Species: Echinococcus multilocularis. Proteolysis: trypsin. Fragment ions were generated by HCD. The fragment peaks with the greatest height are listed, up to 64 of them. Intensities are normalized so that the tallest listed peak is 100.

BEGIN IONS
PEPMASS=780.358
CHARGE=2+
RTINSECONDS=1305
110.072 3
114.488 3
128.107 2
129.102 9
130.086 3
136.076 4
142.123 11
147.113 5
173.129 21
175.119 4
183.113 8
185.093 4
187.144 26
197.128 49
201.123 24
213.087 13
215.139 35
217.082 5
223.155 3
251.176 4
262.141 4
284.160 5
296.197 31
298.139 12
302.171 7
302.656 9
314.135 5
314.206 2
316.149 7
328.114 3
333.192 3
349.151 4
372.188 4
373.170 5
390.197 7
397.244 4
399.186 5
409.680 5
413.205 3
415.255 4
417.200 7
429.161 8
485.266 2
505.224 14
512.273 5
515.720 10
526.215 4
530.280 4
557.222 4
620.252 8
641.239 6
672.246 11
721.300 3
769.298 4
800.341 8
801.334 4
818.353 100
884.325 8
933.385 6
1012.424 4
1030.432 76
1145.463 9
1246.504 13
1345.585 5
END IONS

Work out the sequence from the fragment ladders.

Neutral precursor mass: 1558.701 Da, from m/z 780.358 at charge 2+.

y series, read from the C-terminus, beginning at water plus a proton (19.018):
y1 147.113: +128.095 = K
y2 262.141: +115.028 = D
y3 390.197: +128.056 = Q
y4 505.224: +115.027 = D
y5 620.252: +115.028 = D
y6 721.300: +101.048 = T
y7 818.353: +97.053 = P
y8 933.385: +115.032 = D
y9 1030.432: +97.047 = P
y10 1145.463: +115.031 = D
y11 1246.504: +101.041 = T
y12 1345.585: +99.081 = V
Delta mass, final y ion to intact peptide (MH+): 214.12 = a gap consistent with L/I + T

Reading the b ions from the N-terminus, with a proton (1.007) as the start:
b2 215.139: +214.132 = a gap consistent with L/I + T
b3 314.206: +99.067 = V
b4 415.255: +101.049 = T
b5 530.280: +115.025 = D

So far the sequence reads <gap 214.132>VTDPDPTDDQDK, with masses in place of the unread parts.

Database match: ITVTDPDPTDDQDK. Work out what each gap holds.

IT weighs 214.132, for the gap of 214.132.
Total: 1558.700 Da calculated, 1558.701 Da from the precursor.

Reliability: 99%
Interpreted peaks: 818.35 = y7, 1030.43 = y9, 197.13 = b2-H2O, 215.14 = b2, 296.20 = b3-H2O, 187.14 = a2, 201.12 = int(TV), 173.13 = int(TV-CO), 505.22 = y4, 213.09 = int(DP), 1246.50 = y11, 298.14 = int(VTD-H2O), 672.25 = int(PTDDQD), 515.72 = y9 2+, 1145.46 = y10, 129.10 = y1-H2O, 183.11 = int(TV-H2O), 800.34 = y7-H2O, 429.16 = int(TDPD), 620.25 = y5, 302.17 = int(TVT), 417.20 = int(TVTD), 316.15 = int(VTD), 390.20 = y3, 933.39 = y8, 641.24 = int(PDPTDD), 314.14 = int(TDP), 373.17 = y3-NH3, 147.11 = y1, 1345.59 = y12, 284.16 = int(TVT-H2O), 217.08 = int(TD), 409.68 = y7 2+, 512.27 = b5-H2O, 397.24 = b4-H2O, 185.09 = int(DP-CO), 372.19 = y3-H2O, 1012.42 = y9-H2O, 526.22 = int(PDPTD), 557.22 = int(PTDDQ), 262.14 = y2, 415.26 = b4, 530.28 = b5, 801.33 = y7-NH3, 328.11 = int(DPD), 413.21 = int(VTDP), 721.30 = y6, 130.09 = y1-NH3, 314.21 = b3